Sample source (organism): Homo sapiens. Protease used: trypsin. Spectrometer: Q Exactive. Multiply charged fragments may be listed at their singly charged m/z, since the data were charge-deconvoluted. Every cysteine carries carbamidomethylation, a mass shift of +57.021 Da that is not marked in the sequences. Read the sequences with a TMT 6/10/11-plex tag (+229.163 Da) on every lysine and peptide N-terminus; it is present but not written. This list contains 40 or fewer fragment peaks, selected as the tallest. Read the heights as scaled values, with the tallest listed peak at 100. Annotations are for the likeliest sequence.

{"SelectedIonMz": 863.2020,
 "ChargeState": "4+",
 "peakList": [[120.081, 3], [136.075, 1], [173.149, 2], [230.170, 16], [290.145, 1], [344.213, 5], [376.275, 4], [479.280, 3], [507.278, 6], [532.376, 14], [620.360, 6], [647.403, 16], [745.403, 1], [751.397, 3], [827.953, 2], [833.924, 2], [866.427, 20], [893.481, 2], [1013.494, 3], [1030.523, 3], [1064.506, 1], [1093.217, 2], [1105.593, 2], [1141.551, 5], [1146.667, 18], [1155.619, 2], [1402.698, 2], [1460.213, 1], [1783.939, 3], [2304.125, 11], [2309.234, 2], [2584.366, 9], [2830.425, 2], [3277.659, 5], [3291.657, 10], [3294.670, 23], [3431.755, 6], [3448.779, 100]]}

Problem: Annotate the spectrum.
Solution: y1 376.28, y2 532.38, y3 647.40, y8 1146.67, y12++ 833.92, y15++ 1105.59, y16 2309.23, y18 2584.37, y20 2830.43, b1 344.21, b2 507.28, b3 620.36, b4 751.40, b5 866.43, b6 1013.49, b7 1141.55, b10++ 827.95, b11 1783.94, b13++ 1030.52, b15 2304.13, y4-NH3 745.40, a2 479.28, imm F 120.08, imm Y 136.08, cleaved tag 230.17

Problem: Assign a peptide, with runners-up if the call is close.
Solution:
1. NYIMDFQVGKEFEEDLTGIDDRK | 99%

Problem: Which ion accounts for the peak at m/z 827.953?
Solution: Peak at m/z 827.953, assigned b10++: the first 10 residues (NYIMDFQVGK), charge 2+.

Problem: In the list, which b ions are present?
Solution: b1, b2, b3, b4, b5, b6, b7, b10, b11, b13 and b15.

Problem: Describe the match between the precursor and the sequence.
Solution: m/z (calc) = 863.2021; error = -0.1 ppm.

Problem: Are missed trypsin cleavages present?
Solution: 2, after K10 and R22.